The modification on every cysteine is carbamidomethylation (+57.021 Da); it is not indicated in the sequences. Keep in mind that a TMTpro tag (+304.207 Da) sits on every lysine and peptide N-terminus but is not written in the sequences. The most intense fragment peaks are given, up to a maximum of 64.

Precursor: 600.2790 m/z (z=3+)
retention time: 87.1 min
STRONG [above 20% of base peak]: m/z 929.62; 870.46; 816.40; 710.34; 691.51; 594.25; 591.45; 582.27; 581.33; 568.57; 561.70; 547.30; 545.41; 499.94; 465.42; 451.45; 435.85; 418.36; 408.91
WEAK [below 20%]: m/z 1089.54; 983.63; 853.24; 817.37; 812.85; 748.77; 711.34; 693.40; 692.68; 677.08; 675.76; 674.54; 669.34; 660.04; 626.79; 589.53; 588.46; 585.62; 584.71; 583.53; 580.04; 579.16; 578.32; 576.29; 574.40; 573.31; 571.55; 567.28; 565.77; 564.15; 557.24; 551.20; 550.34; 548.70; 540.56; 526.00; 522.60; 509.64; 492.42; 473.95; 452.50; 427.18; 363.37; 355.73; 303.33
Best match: GFCFLCYEDQR [99%]
Elemental formula: C73[13C]7H116N18[15N]2O23S2
Precursor mass error: +0.7 ppm
Matched intensity: 53%
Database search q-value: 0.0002
Protein's organism: Homo sapiens
Order not fixed by the main ion series: G1-C3
Marked peaks: 303.33 -> y2+, 355.73 -> y5++, 418.36 -> y3+, 435.85 -> y6++, 465.42 -> b5++, 492.42 -> y7++, 545.41 -> b6++, 547.30 -> y4+, 565.77 -> y8++, 626.79 -> b7++, 669.34 -> b3+, 691.51 -> b8++, 710.34 -> y5+, 711.34 -> y5+ M+1, 748.77 -> b9++, 812.85 -> b10++, 816.40 -> b4+, 817.37 -> b4+ M+1, 870.46 -> y6+, 929.62 -> b5+, 983.63 -> y7+, 1089.54 -> b6+

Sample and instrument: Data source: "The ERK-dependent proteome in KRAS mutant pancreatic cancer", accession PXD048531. The sample material stems from Homo sapiens. Experimental condition: material: cultured cells; health: pancreatic ductal adenocarcinoma (KRAS mutant); extract: total peptides (global proteome); multiplexed conditions: SCH772984 1 uM vs vehicle (DMSO), 1 h and 24 h; fraction: 8. Proteolysis: trypsin. Mass spectrometer: Orbitrap Fusion Lumos. Fragmentation method: CID. The fragment scans are low resolution (about ±0.5 m/z).